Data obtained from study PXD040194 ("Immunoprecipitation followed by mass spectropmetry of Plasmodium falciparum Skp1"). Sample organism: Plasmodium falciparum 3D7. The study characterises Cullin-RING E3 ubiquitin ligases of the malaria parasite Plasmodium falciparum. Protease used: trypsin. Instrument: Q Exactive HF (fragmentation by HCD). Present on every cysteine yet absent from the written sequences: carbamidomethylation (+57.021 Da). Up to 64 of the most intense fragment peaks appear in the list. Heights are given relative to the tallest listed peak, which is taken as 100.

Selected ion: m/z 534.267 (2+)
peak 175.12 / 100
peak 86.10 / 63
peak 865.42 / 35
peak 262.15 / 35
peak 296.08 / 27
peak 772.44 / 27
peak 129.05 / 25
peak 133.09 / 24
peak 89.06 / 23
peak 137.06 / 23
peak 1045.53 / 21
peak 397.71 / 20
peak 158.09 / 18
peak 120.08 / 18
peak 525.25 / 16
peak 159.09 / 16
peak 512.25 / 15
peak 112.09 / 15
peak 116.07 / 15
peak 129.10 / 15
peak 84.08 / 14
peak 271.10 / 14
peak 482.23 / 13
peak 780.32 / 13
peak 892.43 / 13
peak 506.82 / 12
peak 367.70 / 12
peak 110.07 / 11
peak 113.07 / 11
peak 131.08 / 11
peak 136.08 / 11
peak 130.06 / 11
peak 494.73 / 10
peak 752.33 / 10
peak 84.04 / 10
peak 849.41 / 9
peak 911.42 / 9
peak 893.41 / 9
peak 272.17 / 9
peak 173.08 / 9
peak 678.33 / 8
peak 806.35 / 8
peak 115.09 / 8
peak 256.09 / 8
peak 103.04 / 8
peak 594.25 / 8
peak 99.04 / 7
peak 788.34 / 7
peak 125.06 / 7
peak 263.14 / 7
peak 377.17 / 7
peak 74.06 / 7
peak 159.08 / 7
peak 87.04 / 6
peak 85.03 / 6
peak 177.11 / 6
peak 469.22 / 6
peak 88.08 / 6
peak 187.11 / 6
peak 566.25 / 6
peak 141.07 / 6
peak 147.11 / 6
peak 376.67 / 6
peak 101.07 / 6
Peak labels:
m/z 175.12: y1
m/z 772.44: y6
m/z 159.08: b2
m/z 296.08: b3
m/z 594.25: b6
m/z 780.32: b7
m/z 893.41: b8
m/z 158.09: y1-17
m/z 892.43: y7-17
m/z 141.07: b2-18
m/z 131.08: a2
m/z 566.25: a6
m/z 752.33: a7
m/z 865.42: a8
m/z 74.06: Imm-T
m/z 84.04: Imm-Q-17
m/z 86.10: Imm-L/I
m/z 101.07: Imm-Q
m/z 112.09: Imm-R-17
m/z 159.09: Imm-W
ID: GTDVQAWIR, carrying a sodium ion in place of a proton (+21.982 Da) at an undetermined site
Est. probability: 90%
Other possibilities: none
Organism: Gallus gallus
Neutral mass: 1066.519 Da